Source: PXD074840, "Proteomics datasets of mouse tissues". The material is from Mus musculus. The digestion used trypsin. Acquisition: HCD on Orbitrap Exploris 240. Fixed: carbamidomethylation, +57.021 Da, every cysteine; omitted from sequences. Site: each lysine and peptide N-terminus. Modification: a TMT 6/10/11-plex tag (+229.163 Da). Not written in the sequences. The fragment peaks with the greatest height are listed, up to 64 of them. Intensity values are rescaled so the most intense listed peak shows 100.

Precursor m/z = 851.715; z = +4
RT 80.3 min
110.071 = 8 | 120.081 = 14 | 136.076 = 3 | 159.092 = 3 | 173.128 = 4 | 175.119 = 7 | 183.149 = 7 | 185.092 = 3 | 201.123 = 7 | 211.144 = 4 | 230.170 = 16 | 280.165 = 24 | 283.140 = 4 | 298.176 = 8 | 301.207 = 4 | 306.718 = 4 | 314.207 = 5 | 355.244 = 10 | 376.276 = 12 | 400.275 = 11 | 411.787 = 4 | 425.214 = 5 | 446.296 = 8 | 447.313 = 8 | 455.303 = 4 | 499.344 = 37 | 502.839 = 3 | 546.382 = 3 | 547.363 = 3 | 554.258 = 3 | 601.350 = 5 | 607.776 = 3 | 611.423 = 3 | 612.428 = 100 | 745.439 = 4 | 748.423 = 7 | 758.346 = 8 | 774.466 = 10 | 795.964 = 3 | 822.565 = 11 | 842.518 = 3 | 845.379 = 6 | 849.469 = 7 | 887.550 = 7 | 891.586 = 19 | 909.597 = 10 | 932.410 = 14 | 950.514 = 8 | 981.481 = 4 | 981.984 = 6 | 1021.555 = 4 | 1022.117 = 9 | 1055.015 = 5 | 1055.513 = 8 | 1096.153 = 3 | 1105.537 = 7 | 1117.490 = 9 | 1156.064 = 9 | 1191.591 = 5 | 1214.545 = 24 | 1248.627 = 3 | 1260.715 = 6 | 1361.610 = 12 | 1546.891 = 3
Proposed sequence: AVVLPISLATTFKQDFPGQSSGFEYSR (0.99)
Bonds covered: 20 of 26
Source protein: Cystathionine gamma-lyase (Cth, Q8VCN5)
Protein positions: 35-61
Residues the ladder does not order: P5-I6, K13-D15, G18-Q19, G22-F23, Y25-S26
Peak labels:
b4: 612.428
b3: 499.344
y11: 1214.545
internal PIS-H2O: 280.165
b7-H2O: 891.586
tag ion: 230.170
imm(F): 120.081
y8: 932.410
y12: 1361.610
b2: 400.275
b6: 822.565
b7: 909.597
y18++: 1156.064
y10: 1117.490
b15++: 1022.117
internal PIS: 298.176
y16++ iso1: 1055.513
y6: 758.346
internal LP-CO: 183.149
internal FKQD: 748.423
y1: 175.119
internal IS: 201.123
y17++: 1105.537
y7: 845.379
y15++ iso1: 981.984
y19++: 1191.591
y16++: 1055.015
internal ISL: 314.207
internal KQD: 601.350
y3: 425.214
b1: 301.207
internal PGQ: 283.140
y15++: 981.481
internal IS-CO: 173.128
internal LP: 211.144
imm(Y): 136.076
y4: 554.258
y11++: 607.776